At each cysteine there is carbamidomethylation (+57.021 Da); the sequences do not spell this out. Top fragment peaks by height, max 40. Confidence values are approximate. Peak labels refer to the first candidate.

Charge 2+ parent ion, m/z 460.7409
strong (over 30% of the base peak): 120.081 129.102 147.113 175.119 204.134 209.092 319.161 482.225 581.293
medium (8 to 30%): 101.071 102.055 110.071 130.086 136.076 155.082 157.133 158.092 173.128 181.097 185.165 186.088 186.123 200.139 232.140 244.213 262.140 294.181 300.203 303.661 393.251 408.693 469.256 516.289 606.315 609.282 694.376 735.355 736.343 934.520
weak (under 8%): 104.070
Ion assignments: 147.113 (y1+), 204.134 (y2+), 319.161 (y3+), 482.225 (y4+), 581.293 (y5+), 694.376 (y6+), 129.102 (y1-H2O+), 130.086 (y1-NH3+), 186.123 (y2-H2O+), 209.092 (b2-H2O+), 102.055 (a1+), 136.076 (imm. Y)
Peptide: EPIVYDGK
P(correct): 99%
Precursor mass error: +2.3 ppm; Explained intensity: 51%; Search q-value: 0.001; Source protein: LIM zinc finger domain containing protein (EHI_030800, B1N3B2); Taxon: Entamoeba histolytica; Neutral mass: 919.467 Da; Residues whose order the peaks leave open: E1-P2

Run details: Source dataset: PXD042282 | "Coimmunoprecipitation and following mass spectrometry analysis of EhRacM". The sample material stems from Entamoeba histolytica HM-1:IMSS. The protease used was trypsin. Measurements were performed with Orbitrap Fusion Lumos as the instrument.